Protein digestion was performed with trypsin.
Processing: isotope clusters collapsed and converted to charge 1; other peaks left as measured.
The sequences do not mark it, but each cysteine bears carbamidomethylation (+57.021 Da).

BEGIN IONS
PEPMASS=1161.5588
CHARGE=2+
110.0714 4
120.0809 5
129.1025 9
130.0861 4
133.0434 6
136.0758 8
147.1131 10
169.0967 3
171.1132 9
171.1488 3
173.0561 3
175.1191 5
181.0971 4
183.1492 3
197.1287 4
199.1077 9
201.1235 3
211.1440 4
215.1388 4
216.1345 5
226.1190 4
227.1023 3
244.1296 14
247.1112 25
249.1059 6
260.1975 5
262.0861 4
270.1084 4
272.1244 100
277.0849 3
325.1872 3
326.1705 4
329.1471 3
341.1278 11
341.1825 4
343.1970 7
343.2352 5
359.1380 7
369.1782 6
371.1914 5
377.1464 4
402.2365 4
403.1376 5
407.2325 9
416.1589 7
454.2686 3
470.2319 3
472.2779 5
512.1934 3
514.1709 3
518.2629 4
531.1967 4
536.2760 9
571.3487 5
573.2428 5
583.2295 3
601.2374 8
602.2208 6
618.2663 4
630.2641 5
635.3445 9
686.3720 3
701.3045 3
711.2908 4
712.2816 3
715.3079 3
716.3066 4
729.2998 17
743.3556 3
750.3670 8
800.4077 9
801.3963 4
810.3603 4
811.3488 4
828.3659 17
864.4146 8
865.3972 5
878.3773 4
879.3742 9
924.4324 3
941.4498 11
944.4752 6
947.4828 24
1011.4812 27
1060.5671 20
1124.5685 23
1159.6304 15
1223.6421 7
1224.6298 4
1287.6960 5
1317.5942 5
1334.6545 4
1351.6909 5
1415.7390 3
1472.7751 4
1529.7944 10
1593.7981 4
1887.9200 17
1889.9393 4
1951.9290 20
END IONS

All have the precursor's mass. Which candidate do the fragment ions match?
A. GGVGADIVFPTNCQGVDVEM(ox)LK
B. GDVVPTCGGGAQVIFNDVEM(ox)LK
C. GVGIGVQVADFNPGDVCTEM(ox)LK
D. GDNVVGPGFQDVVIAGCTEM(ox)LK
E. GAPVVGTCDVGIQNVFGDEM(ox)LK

B; GDVVPTCGGGAQVIFNDVEM(ox)LK. The b and y ion matches total 6 for A, 16 for B, 4 for C, 5 for D and 6 for E.

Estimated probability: 0.99
What each peak is:
y1 +K	147.1131
y2 +L	260.1975
y3 +M(ox)	407.2325
y4 +E	536.2760
y5 +V	635.3445
y6 +D	750.3670
y7 +N	864.4146
y8 +F	1011.4812
y9 +I	1124.5685
y10 +V	1223.6421
y11 +Q	1351.6909
y15	1593.7981
y18 +PTC	1951.9290
b2 +GD	173.0561
b3 +V	272.1244
b4 +V	371.1914
y1-H2O	129.1025
y1-NH3	130.0861
y3-CH4SO	343.2352
y4-CH4SO	472.2779
y4-H2O	518.2629
y5-CH4SO	571.3487
y6-CH4SO	686.3720
y8-CH4SO	947.4828
y9-CH4SO	1060.5671
y10-CH4SO	1159.6304
y11-CH4SO	1287.6960
y14-CH4SO	1472.7751
y15-CH4SO	1529.7944
y18-CH4SO	1887.9200
a3	244.1296
a4	343.1970
int. NDV	329.1471
int. PTC-H2O	341.1278
int. PTC	359.1380
int. FND	377.1464
int. PTCG	416.1589
immonium F	120.0809
immonium C(cam)	133.0434